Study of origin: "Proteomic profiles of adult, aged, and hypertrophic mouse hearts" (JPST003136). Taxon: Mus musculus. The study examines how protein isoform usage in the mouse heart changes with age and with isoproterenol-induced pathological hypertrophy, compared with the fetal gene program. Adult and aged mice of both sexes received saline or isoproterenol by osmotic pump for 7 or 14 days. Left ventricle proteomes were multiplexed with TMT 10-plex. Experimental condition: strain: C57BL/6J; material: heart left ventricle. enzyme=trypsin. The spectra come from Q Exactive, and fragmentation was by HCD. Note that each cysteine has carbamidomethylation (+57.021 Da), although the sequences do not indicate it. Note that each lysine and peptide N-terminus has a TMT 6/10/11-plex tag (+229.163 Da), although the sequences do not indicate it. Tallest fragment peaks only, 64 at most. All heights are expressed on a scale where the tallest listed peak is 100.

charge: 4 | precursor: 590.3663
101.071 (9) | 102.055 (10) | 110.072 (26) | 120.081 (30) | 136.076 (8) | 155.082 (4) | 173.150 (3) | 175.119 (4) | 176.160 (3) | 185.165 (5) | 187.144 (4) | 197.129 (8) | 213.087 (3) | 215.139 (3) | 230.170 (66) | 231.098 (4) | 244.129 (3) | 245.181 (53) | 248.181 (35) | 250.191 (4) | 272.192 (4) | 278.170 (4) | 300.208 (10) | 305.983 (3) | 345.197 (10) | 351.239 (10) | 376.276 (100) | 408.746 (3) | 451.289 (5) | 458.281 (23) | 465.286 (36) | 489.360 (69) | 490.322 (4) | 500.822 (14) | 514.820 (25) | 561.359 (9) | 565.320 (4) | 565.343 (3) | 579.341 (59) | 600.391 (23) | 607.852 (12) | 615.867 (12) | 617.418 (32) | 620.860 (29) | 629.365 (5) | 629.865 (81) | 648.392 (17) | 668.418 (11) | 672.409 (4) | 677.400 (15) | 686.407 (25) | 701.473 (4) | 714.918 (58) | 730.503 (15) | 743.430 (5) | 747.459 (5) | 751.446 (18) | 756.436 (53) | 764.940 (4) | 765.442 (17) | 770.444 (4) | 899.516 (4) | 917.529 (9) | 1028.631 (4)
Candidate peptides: {"KNPMVETLGTVLQLK": "99%"}
PTMs: only the fixed ones; Elemental formula: C98[13C]12H191N22[15N]3O28S; Calculated mass: 2357.4325 Da; Error: +1.5 ppm; Matched intensity: 71%; Bond coverage: 12 of 14; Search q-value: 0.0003; From protein: Tyrosine-protein phosphatase non-receptor type 11 (Ptpn11, P35235); Protein positions: 199-213; Protein's organism: Mus musculus
Fragment assignments:
Imm-Q 101.071
Imm-E 102.055
internal TL-CO 187.144
internal TL-H2O 197.129
internal ET-H2O 213.087
internal TL 215.139
whole tag 230.170
internal ET 231.098
y2++ 245.181
b2++ 351.239
y1+ 376.276
b4++ 465.286
y2+ 489.360
b5++ 514.820
b6++ 579.341
y3-NH3+ 600.391
y3+ 617.418
b7-H2O++ 620.860
b7++ 629.865
b8-H2O++ 677.400
b8++ 686.407
b2+ 701.473
b9++ 714.918
y4+ 730.503
b10-H2O++ 756.436
b10++ 765.442
b5+ 1028.631